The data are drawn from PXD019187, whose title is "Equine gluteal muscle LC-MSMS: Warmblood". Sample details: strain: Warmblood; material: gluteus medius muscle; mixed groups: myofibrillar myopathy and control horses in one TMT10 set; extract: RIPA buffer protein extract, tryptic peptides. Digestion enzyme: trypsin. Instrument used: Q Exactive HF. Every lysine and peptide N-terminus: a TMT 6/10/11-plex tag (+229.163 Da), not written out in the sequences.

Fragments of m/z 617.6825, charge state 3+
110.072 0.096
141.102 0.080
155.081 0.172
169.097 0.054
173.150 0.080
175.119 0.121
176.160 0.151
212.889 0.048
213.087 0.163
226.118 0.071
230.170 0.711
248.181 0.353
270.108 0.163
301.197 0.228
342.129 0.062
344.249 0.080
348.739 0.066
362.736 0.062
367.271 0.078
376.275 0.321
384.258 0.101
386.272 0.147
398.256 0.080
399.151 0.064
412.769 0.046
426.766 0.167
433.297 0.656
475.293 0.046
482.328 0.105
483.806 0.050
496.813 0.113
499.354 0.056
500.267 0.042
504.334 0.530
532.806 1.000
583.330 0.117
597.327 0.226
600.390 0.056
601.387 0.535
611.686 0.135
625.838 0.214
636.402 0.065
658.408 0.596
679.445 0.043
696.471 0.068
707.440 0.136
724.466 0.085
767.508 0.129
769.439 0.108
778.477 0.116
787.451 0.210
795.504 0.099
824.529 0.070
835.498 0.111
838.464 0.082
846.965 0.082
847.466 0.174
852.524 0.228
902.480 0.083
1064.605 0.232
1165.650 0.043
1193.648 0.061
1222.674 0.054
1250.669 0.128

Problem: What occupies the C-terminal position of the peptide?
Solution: K, lysine.

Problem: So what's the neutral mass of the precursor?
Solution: Taking the proton mass 1.00728 off the m/z and then multiplying by 3 gives 1850.026 Da.

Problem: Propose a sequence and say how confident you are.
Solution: RLPGAAGPDEGPAGK
Confidence in the match: secure
Next best: none in contention

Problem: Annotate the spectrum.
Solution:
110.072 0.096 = n/a
141.102 0.080 = PA-CO internal
155.081 0.172 = PG internal
169.097 0.054 = PA internal
173.150 0.080 = n/a
175.119 0.121 = n/a
176.160 0.151 = n/a
212.889 0.048 = n/a
213.087 0.163 = PD internal
226.118 0.071 = PGA internal
230.170 0.711 = intact tag
248.181 0.353 = n/a
270.108 0.163 = GPD internal
301.197 0.228 = y4 2+
342.129 0.062 = PDE internal
344.249 0.080 = n/a
348.739 0.066 = n/a
362.736 0.062 = b5 2+
367.271 0.078 = n/a
376.275 0.321 = y1
384.258 0.101 = n/a
386.272 0.147 = b1
398.256 0.080 = b6 2+
399.151 0.064 = GPDE internal
412.769 0.046 = n/a
426.766 0.167 = b7 2+
433.297 0.656 = y2
475.293 0.046 = b8 2+
482.328 0.105 = b2-NH3
483.806 0.050 = n/a
496.813 0.113 = n/a
499.354 0.056 = b2
500.267 0.042 = y8 2+
504.334 0.530 = y3
532.806 1.000 = b9 2+
583.330 0.117 = n/a
597.327 0.226 = b10 2+
600.390 0.056 = n/a
601.387 0.535 = y4
611.686 0.135 = precursor-H2O 3+
625.838 0.214 = b11 2+
636.402 0.065 = b4-NH3
658.408 0.596 = y5
679.445 0.043 = n/a
696.471 0.068 = a5
707.440 0.136 = b5-NH3
724.466 0.085 = b5
767.508 0.129 = a6
769.439 0.108 = y6-H2O
778.477 0.116 = b6-NH3
787.451 0.210 = y6
795.504 0.099 = b6
824.529 0.070 = a7
835.498 0.111 = b7-NH3
838.464 0.082 = n/a
846.965 0.082 = n/a
847.466 0.174 = n/a
852.524 0.228 = b7
902.480 0.083 = y7
1064.605 0.232 = b9
1165.650 0.043 = a10
1193.648 0.061 = b10
1222.674 0.054 = a11
1250.669 0.128 = b11

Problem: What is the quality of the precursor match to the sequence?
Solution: The mass error is -8.6 ppm, as the calculated m/z is 617.6878.